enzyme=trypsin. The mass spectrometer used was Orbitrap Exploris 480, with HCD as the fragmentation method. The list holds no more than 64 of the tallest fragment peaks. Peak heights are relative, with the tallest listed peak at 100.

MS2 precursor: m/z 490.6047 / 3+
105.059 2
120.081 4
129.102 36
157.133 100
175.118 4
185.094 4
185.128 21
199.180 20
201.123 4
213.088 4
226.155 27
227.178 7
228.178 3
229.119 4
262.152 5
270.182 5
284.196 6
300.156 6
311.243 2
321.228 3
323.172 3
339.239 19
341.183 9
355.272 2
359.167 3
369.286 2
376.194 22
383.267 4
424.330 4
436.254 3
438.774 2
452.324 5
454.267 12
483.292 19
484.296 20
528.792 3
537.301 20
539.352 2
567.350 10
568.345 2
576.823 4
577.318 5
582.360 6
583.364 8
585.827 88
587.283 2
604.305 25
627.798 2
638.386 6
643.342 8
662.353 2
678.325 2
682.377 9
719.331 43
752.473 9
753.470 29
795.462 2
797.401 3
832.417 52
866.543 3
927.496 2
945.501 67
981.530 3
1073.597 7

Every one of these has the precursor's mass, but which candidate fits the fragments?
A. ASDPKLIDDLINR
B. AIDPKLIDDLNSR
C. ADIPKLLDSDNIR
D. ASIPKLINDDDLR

The peptide is AIDPKLIDDLNSR (B). Totals of matched b and y ions: 1 for A, 15 for B, 10 for C and 1 for D.

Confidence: 0.99
Peak labels:
* 157.133 = a2+
* 175.118 = y1+
* 185.094 = int(DP-CO)
* 185.128 = b2+
* 199.180 = int(LI-CO)
* 201.123 = int(ID-CO)
* 213.088 = int(DP)
* 226.155 = int(PK)
* 227.178 = int(LI)
* 229.119 = int(ID)
* 262.152 = y2+
* 300.156 = b3+
* 339.239 = int(PKL)
* 341.183 = int(DPK)
* 355.272 = int(KLI)
* 359.167 = y3-NH3+
* 376.194 = y3+
* 452.324 = int(PKLI)
* 454.267 = int(IDPK)
* 528.792 = y9-NH3++
* 537.301 = y9++
* 567.350 = int(PKLID)
* 576.823 = y10-H2O++
* 577.318 = y10-NH3++
* 585.827 = y10++
* 587.283 = y5-NH3+
* 604.305 = y5+
* 638.386 = b6+
* 643.342 = y11++
* 682.377 = int(PKLIDD)
* 719.331 = y6+
* 832.417 = y7+
* 927.496 = y8-H2O+
* 945.501 = y8+
* 981.530 = b9+
* 1073.597 = y9+